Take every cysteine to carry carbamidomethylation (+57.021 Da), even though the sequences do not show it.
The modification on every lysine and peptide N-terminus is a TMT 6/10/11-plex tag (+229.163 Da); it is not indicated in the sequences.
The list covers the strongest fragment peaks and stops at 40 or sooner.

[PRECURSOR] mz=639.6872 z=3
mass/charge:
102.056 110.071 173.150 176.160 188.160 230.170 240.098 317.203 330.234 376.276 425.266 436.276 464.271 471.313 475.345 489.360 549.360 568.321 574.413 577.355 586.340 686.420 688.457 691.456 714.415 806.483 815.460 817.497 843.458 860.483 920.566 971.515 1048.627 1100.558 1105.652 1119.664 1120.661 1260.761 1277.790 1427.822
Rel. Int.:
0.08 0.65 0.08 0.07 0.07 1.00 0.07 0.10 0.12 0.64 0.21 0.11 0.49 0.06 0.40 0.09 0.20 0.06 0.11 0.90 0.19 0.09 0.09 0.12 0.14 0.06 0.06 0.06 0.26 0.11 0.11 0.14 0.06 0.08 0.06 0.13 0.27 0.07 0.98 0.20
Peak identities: y1 +K at 376.276; y2 +V at 475.345; y3 +V at 574.413; y4 +N at 688.457; y5 +E at 817.497; b1 +S at 317.203; b2 +F at 464.271; b3 +L at 577.355; b4 +H at 714.415; b5 +E at 843.458; b6 +Q at 971.515; b7 +E at 1100.558; a2 at 436.276; a3 at 549.360; a4 at 686.420; a5 at 815.460; E immonium at 102.056; H immonium at 110.071; whole tag at 230.170
Potential peptides:
1) SFLHEQEENVVK: 99%
Elemental formula: C80[13C]8H139N19[15N]2O26; Error: -0.6 ppm; Matched intensity: 64%; Bonds covered: 11 of 11; Organism: Homo sapiens; Measured neutral mass: 1916.040 Da; Order taken from the database: none

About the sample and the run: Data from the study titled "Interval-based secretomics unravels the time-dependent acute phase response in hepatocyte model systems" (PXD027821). Source organism: Homo sapiens. The study measures time-resolved protein secretion of the hepatocyte cell lines HepG2 and HepaRG after acute-phase stimulation with IL1b or IL6, using short serum-free collection windows over several days. It also tests ADAM and matrix metalloprotease inhibitors, such as TAPI-0, for their effect on cell surface shedding. Samples were multiplexed with TMT labels. The protein sample was treated with trypsin for digestion. Instrument | Q Exactive.